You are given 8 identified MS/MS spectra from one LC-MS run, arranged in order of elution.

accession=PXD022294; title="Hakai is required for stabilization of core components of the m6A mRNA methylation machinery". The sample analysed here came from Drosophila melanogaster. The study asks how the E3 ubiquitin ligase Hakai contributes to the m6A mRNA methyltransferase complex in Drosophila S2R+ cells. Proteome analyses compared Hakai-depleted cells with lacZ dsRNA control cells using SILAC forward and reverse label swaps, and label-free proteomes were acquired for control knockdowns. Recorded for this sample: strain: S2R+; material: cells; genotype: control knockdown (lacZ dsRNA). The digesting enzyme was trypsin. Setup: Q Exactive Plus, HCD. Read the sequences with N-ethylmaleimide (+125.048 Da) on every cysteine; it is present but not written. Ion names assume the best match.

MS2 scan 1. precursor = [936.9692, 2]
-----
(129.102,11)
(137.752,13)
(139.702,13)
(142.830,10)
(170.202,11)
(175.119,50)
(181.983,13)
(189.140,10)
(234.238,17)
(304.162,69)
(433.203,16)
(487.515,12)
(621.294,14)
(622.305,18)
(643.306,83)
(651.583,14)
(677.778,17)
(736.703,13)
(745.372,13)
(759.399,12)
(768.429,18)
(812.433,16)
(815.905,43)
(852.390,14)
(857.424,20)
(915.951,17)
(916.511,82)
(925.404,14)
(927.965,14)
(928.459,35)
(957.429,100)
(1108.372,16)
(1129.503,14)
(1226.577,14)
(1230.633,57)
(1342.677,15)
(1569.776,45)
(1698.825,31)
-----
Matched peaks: 175.119 [y1 +R], 304.162 [y2 +E], 433.203 [y3 +E], 916.511 [y8], 1230.633 [y11 +QAD], 815.905 [y14^2+ +RED], 643.306 [b5], 957.429 [b8 +QAD], 1129.503 [b10 +TA], 1569.776 [b14], 1698.825 [b15 +E], 927.965 [p-H2O^2+], 928.459 [p-NH3^2+]
Peptide: LEREDQADTALVVEER
Confidence in the match: 0.90

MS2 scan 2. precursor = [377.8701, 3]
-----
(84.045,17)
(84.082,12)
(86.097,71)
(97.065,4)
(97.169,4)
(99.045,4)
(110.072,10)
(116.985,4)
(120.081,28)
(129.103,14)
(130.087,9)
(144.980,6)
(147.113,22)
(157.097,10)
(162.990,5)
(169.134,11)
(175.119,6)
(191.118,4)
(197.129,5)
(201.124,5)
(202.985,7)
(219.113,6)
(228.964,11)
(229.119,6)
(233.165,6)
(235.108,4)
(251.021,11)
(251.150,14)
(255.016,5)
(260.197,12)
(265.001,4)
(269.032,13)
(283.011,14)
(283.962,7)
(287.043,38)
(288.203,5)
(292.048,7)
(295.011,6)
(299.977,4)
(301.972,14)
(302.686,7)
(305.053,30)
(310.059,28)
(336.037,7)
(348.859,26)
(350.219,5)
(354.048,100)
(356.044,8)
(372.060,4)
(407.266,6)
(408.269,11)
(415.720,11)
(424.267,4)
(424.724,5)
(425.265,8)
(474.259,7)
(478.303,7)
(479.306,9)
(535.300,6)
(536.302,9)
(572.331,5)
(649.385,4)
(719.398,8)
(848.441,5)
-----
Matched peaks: 175.119 [y1 +R], 288.203 [y2 +L], 425.265 [y3 +H], 572.331 [y4 +F], 719.398 [y5 +F], 848.441 [y6 +E], 424.724 [y6^2+], 474.259 [y7^2+ +V], 348.859 [y8^3+ +P], 415.720 [y6-H2O^2+], 157.097 [a2], 84.045 [E-H2O immonium], 86.097 [L/I immonium], 110.072 [H immonium], 120.081 [F immonium]
Peptide: SPVEFFHLR
Confidence in the match: 0.99

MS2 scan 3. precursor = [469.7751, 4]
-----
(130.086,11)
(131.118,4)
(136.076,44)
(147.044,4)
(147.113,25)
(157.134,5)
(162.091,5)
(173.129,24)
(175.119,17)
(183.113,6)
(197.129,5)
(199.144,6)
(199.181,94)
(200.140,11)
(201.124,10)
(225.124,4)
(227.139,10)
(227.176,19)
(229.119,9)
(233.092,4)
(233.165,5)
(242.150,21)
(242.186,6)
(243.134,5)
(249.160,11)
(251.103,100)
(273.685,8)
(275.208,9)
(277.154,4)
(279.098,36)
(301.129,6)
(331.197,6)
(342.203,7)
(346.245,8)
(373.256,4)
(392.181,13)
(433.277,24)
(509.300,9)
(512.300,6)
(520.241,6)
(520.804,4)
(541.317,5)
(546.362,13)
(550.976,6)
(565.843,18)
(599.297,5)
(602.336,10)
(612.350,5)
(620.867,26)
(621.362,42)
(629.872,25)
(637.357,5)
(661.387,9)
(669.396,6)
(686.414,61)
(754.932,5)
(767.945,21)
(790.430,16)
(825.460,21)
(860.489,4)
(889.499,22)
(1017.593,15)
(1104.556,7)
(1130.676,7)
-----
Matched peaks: 147.113 [y1 +K], 275.208 [y2 +K], 346.245 [y3 +A], 433.277 [y4 +S], 546.362 [y5 +L], 273.685 [y5^2+], 661.387 [y6 +D], 331.197 [y6^2+], 790.430 [y7 +E], 889.499 [y8 +V], 1017.593 [y9 +K], 509.300 [y9^2+], 1130.676 [y10 +L], 565.843 [y10^2+], 629.872 [y11^2+ +Q], 686.414 [y12^2+ +L], 767.945 [y13^2+ +Y], 512.300 [y13^3+], 825.460 [y14^2+ +D], 227.176 [b2 +LI], 342.203 [b3 +D], 130.086 [y1-NH3], 620.867 [y11-H2O^2+], 621.362 [y11-NH3^2+], 199.181 [a2], 173.129 [LS-CO internal], 183.113 [LS-H2O internal], 200.140 [AK internal], 201.124 [LS internal], 229.119 [ID internal], 242.150 [LQ internal], 242.186 [LK internal], 249.160 [YL-CO internal], 251.103 [DY-CO internal], 277.154 [YL internal], 279.098 [DY internal], 392.181 [IDY internal], 520.241 [DYLQ internal], 136.076 [Y immonium]
Peptide: LIDYLQLKVEDLSAKK
Confidence in the match: 0.99

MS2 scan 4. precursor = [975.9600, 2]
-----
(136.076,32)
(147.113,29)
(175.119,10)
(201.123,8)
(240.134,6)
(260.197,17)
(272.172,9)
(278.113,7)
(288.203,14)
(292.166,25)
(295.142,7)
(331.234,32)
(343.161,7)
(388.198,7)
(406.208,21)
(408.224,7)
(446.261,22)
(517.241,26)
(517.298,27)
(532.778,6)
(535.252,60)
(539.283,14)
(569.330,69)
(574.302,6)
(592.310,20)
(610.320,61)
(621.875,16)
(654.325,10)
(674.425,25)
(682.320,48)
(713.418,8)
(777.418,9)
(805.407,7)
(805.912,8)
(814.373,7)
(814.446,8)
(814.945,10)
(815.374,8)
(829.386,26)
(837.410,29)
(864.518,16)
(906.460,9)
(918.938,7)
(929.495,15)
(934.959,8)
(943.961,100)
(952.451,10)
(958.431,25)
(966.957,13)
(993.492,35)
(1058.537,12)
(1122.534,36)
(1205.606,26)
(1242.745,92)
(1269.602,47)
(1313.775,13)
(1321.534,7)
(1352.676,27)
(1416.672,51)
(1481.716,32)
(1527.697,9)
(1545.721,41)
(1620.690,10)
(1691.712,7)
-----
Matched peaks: 147.113 [y1 +K], 260.197 [y2 +L], 331.234 [y3 +A], 446.261 [y4 +D], 517.298 [y5 +A], 777.418 [y7 +M[Oxidation]I], 906.460 [y8 +E], 993.492 [y9 +S], 1122.534 [y10 +E], 1269.602 [y11 +F], 1416.672 [y12 +F], 1545.721 [y13 +E], 837.410 [y14^2+ +K], 918.938 [y15^2+ +Y], 278.113 [b3 +GGY], 406.208 [b4 +K], 535.252 [b5 +E], 682.320 [b6 +F], 829.386 [b7 +F], 958.431 [b8 +E], 1321.534 [b11 +SEM[Oxidation]], 1620.690 [b14 +IAD], 1691.712 [b15 +A], 713.418 [y7-CH4SO], 929.495 [y9-CH4SO], 1058.537 [y10-CH4SO], 1205.606 [y11-CH4SO], 1352.676 [y12-CH4SO], 1481.716 [y13-CH4SO], 1527.697 [y13-H2O], 805.407 [y14-CH4SO^2+], 388.198 [b4-H2O], 517.241 [b5-H2O], 654.325 [a6], 943.961 [p-CH4SO^2+], 966.957 [p-H2O^2+], 292.166 [YK internal], 295.142 [FF internal], 136.076 [Y immonium], 805.912 [y14-CH4SO^2+ isotope]
Peptide: GGYKEFFESEM[Oxidation]IADALK
Confidence in the match: 0.99

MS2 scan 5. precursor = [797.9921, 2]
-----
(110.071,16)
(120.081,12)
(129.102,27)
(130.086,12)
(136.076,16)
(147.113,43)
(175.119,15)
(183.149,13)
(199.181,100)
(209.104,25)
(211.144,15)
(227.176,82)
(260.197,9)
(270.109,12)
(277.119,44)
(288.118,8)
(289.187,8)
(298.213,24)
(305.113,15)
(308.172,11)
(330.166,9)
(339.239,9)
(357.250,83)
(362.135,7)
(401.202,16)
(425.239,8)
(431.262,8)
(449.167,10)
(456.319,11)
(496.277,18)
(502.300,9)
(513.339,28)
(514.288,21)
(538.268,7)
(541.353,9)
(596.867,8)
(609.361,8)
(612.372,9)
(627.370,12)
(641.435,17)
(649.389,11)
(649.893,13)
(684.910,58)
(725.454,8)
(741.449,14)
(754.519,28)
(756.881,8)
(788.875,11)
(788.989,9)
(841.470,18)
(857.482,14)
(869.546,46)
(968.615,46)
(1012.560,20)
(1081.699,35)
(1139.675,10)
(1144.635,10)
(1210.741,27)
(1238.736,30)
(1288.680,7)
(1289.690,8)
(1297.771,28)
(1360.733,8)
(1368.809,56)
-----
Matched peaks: 147.113 [y1 +K], 260.197 [y2 +L], 357.250 [y3 +P], 456.319 [y4 +V], 513.339 [y5 +G], 641.435 [y6 +K], 754.519 [y7 +L], 869.546 [y8 +D], 968.615 [y9 +V], 1081.699 [y10 +L], 541.353 [y10^2+], 1210.741 [y11 +E], 1297.771 [y12 +S], 649.389 [y12^2+], 1368.809 [y13 +A], 684.910 [y13^2+], 741.449 [y14^2+ +I], 227.176 [b2 +LI], 298.213 [b3 +A], 514.288 [b5 +SE], 627.370 [b6 +L], 841.470 [b8 +VD], 1139.675 [b11 +LKG], 1238.736 [b12 +V], 129.102 [y1-H2O], 130.086 [y1-NH3], 339.239 [y3-H2O], 596.867 [y11-H2O^2+], 496.277 [b5-H2O], 609.361 [b6-H2O], 199.181 [a2], 788.989 [p-H2O^2+], 183.149 [PL-CO internal], 211.144 [PL internal], 270.109 [ASE-H2O internal], 288.118 [ASE internal], 330.166 [SEL internal], 401.202 [IASE internal], 649.893 [y12^2+ isotope]
Peptide: LIASELVDLKGVPLK
Confidence in the match: 0.99

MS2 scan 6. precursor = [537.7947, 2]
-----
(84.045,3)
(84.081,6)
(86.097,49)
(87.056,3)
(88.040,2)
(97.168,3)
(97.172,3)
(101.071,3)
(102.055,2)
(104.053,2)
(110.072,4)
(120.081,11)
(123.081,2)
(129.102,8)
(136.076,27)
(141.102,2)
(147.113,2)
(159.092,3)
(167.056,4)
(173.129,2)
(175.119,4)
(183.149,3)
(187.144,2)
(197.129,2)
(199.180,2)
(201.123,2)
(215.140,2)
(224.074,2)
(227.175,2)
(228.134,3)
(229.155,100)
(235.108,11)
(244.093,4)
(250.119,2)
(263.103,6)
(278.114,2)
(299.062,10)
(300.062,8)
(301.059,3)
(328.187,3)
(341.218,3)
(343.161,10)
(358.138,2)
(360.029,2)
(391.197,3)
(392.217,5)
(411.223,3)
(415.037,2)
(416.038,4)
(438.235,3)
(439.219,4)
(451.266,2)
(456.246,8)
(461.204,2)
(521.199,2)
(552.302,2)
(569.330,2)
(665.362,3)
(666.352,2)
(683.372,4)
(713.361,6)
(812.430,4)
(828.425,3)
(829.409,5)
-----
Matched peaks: 229.155 [y2 +PL], 392.217 [y3 +Y], 244.093 [b2 +QD], 343.161 [b3 +V], 456.246 [b4 +L], 569.330 [b5 +I], 683.372 [b6 +N], 438.235 [b4-H2O], 439.219 [b4-NH3], 552.302 [b5-NH3], 665.362 [b6-H2O], 666.352 [b6-NH3], 828.425 [b7-H2O], 829.409 [b7-NH3], 101.071 [a1], 199.180 [LI-CO internal], 227.175 [LI internal], 228.134 [IN internal], 250.119 [NY-CO internal], 278.114 [NY internal], 328.187 [DVL internal], 341.218 [LIN internal], 391.197 [INY internal], 84.045 [Q-NH3 immonium], 86.097 [L/I immonium], 87.056 [N immonium], 88.040 [D immonium], 136.076 [Y immonium]
Peptide: QDVLINYPL
Confidence in the match: 0.99

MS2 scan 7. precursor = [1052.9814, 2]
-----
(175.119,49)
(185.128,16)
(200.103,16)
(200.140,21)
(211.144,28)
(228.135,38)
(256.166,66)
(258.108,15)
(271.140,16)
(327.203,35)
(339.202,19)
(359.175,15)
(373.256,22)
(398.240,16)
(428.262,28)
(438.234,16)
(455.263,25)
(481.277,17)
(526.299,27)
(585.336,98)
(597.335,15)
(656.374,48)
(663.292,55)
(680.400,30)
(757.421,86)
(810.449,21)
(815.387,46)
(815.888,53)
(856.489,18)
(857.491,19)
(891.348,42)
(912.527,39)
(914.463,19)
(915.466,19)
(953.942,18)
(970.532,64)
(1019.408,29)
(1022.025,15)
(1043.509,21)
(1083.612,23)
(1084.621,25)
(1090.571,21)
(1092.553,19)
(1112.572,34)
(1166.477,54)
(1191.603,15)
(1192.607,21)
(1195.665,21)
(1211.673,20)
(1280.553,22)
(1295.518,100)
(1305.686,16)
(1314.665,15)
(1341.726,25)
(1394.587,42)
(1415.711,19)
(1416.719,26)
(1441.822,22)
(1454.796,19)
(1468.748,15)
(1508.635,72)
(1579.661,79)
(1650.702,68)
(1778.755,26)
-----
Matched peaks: 175.119 [y1 +R], 663.292 [y4 +PYC], 891.348 [y5 +C], 1019.408 [y6 +Q], 1166.477 [y7 +F], 1295.518 [y8 +E], 1394.587 [y9 +V], 1508.635 [y10 +N], 1579.661 [y11 +A], 1650.702 [y12 +A], 1778.755 [y13 +Q], 256.166 [b3 +AAL], 327.203 [b4 +A], 455.263 [b5 +Q], 526.299 [b6 +A], 597.335 [b7 +A], 810.449 [b9 +NV], 438.234 [b5-NH3], 271.140 [AQA internal]
Peptide: AALAQAANVEFQCPYCR
Confidence in the match: 0.99

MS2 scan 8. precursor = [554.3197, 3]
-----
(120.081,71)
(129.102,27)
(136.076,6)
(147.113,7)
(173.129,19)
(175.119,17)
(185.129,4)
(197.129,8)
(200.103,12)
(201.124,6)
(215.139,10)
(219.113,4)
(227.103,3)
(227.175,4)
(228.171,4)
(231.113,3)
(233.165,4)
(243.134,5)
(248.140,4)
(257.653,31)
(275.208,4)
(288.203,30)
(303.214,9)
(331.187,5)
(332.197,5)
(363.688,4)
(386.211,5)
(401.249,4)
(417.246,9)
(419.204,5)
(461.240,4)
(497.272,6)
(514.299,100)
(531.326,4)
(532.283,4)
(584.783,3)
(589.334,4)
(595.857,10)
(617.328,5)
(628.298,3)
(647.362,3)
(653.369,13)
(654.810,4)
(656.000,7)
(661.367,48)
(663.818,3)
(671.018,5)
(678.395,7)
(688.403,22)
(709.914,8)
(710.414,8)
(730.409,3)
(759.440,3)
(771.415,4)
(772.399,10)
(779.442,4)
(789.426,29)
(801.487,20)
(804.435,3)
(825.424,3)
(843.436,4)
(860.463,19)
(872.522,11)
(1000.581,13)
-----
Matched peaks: 175.119 [y1 +R], 288.203 [y2 +L], 417.246 [y3 +E], 514.299 [y4 +P], 257.653 [y4^2+], 661.367 [y5 +F], 331.187 [y5^2+], 789.426 [y6 +Q], 860.463 [y7 +A], 228.171 [b2 +VK], 688.403 [b6], 801.487 [b7 +L], 401.249 [b7^2+], 872.522 [b8 +A], 1000.581 [b9 +Q], 497.272 [y4-NH3], 771.415 [y6-H2O], 772.399 [y6-NH3], 386.211 [y6-H2O^2+], 843.436 [y7-NH3], 185.129 [LA internal], 200.103 [AQ internal], 215.139 [IE-CO internal], 219.113 [AF internal], 227.103 [PE internal], 243.134 [IE internal], 332.197 [AFL internal], 461.240 [IEAF internal], 120.081 [F immonium]
Peptide: VKIEAFLAQFPELR
Confidence in the match: 0.98
Probable second peptide in the scan: RFDLHGITCSALTFLDKR/4 at m/z 555.29, with 303.214 [y2], 419.204 [b3], 531.326 [y4], 678.395 [y5], 779.442 [y6]